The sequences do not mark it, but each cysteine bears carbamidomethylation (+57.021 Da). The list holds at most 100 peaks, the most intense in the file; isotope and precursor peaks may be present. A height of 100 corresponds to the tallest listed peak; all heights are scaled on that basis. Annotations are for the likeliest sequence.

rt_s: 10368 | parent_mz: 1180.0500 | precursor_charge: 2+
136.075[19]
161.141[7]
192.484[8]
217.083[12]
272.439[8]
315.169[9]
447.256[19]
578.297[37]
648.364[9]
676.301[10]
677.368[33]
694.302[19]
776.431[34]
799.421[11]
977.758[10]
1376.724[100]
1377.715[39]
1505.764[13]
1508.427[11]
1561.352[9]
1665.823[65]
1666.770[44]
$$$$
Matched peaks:
1376.724	y12
1665.823	y14
578.297	y5
776.431	y7
677.368	y6
447.256	y4
136.075	Imm-Y
694.302	b6
1505.764	y13
217.083	b2
676.301	b6-H2O
ID: SEYSNLCEPEQFVVVMSNVK
Estimated probability: 90%
Monoisotopic mass: 2358.0872 Da
Mass error: -0.7 ppm
Intensity explained: 69%
Protein: Protein diaphanous homolog 3 (DIAPH3, Q9NSV4)
Location: 775-794
Residues whose order the peaks leave open: S1-E2, Y3-L6, P9-V13, S17-K20

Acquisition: The sample analysed here came from Homo sapiens. Experimental condition: material: cell line. The proteins had been digested by trypsin. Fragmentation | HCD.